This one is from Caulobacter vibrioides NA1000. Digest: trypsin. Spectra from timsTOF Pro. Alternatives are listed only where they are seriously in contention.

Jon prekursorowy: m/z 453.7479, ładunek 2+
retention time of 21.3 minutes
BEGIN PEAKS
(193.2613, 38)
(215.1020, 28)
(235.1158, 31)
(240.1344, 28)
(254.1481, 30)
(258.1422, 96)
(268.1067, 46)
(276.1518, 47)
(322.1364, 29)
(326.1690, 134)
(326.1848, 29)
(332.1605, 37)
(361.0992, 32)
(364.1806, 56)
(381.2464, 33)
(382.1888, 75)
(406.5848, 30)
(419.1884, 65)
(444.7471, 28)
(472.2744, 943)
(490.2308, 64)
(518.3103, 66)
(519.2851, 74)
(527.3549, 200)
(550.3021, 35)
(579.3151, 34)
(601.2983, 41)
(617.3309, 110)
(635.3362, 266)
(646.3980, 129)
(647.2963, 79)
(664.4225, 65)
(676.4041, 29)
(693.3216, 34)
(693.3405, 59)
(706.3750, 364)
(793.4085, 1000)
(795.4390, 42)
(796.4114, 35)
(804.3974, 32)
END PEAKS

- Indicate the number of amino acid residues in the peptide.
  Its length is 8 residues.

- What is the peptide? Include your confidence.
  1. ISAYPVEK	0.99

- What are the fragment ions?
  793.4085: y7 | 472.2744: y4 | 706.3750: y6 | 635.3362: y5 | 326.1690: int(PVE) | 617.3309: y5-H2O | 258.1422: y2-H2O | 419.1884: int(SAYP) | 276.1518: y2 | 332.1605: int(AYP) | 254.1481: b3-H2O | 322.1364: int(SAY) | 444.7471: prec-H2O++

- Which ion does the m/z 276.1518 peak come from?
  You are looking at y2 at m/z 276.1518, which corresponds to the last 2 residues (EK), charge 1+.